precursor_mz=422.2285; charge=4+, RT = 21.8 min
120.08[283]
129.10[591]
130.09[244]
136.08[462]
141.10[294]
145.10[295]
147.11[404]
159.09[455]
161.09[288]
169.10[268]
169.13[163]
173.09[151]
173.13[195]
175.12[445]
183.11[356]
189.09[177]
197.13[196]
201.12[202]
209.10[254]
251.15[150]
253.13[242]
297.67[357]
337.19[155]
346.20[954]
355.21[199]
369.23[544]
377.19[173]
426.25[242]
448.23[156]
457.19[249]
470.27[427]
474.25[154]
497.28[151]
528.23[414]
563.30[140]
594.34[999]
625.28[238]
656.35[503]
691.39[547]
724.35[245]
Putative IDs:
* APTEEPVVTAPPAAHAK, probability 99%
PTMs: none; Theoretical neutral mass: 1684.8784 Da; Explained intensity: 62%; Source protein: Angiomotin-like protein 2 (AMOTL2, Q9Y2J4); Location: 704-720; Precursor neutral mass: 1684.885 Da
Labelled peaks:
120.08[283] = ?
129.10[591] = y1-H2O
130.09[244] = y1-NH3
136.08[462] = ?
141.10[294] = a2
145.10[295] = TA-CO internal
147.11[404] = y1
159.09[455] = ?
161.09[288] = ?
169.10[268] = b2
169.13[163] = PV-CO internal
173.09[151] = TA internal
173.13[195] = ?
175.12[445] = ?
183.11[356] = ?
189.09[177] = ?
197.13[196] = PV internal
201.12[202] = y2-NH3
209.10[254] = AH internal
251.15[150] = ?
253.13[242] = ?
297.67[357] = y6²⁺
337.19[155] = ?
346.20[954] = y7²⁺
355.21[199] = y3
369.23[544] = ?
377.19[173] = PAAH internal
426.25[242] = y4
448.23[156] = PAAHA internal
457.19[249] = PTEE internal
470.27[427] = ?
474.25[154] = ?
497.28[151] = y5
528.23[414] = b5
563.30[140] = ?
594.34[999] = y6
625.28[238] = b6
656.35[503] = ?
691.39[547] = y7
724.35[245] = b7

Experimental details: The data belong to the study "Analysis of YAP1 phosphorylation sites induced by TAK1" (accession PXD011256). The sample under study is from Homo sapiens. Experimental condition: strain: HEK293T; material: cells; genotype: Flag-YAP with HA-TAK1 kinase-dead overexpression; extract: anti-Flag immunoprecipitate (YAP). Peptides were generated by digestion with trypsin. Precursors were fragmented using HCD; instrument: LTQ Orbitrap Elite.